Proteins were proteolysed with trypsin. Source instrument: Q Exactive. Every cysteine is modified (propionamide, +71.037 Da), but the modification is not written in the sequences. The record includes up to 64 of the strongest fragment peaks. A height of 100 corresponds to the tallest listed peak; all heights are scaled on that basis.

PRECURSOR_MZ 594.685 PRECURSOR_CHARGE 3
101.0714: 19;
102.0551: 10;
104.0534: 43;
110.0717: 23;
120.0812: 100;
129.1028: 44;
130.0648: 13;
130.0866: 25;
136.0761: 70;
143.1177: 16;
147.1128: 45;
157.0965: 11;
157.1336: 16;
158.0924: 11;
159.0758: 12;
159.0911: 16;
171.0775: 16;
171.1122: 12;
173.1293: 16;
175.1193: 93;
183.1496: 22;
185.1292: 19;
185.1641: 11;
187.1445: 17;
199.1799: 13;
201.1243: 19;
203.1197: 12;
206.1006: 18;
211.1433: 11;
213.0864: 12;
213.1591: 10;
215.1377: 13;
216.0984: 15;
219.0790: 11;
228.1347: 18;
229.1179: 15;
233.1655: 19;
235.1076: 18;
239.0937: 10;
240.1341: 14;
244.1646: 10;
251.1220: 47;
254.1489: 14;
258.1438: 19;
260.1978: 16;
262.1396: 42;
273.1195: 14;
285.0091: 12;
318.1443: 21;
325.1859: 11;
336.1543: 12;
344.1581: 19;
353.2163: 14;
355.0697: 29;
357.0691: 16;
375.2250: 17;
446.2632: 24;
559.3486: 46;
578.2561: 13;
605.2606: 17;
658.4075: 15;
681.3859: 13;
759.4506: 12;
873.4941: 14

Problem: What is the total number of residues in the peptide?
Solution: Residues: 17.

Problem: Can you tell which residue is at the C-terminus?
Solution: K (lysine).

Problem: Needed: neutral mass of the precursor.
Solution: 1781.033 Da, obtained as 3 × (m/z − 1.00728).

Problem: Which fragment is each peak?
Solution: {"129.1028": "a2", "130.0866": "y1-NH3", "147.1128": "y1", "157.0965": "b2", "240.1341": "b3-H2O", "258.1438": "b3", "262.1396": "y2", "325.1859": "internal PLN", "353.2163": "b4-H2O", "375.2250": "y3", "446.2632": "y4", "559.3486": "y5", "658.4075": "y6", "681.3859": "b7-H2O", "759.4506": "y7", "873.4941": "y8"}

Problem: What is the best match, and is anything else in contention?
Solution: VGTLINTPLNTVIALDK - 0.99

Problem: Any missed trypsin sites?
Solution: Count: 0.

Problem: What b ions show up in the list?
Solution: b2 and b3.

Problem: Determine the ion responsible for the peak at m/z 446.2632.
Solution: Assignment for m/z 446.2632: y4, i.e. the last 4 residues (ALDK), charge 1+.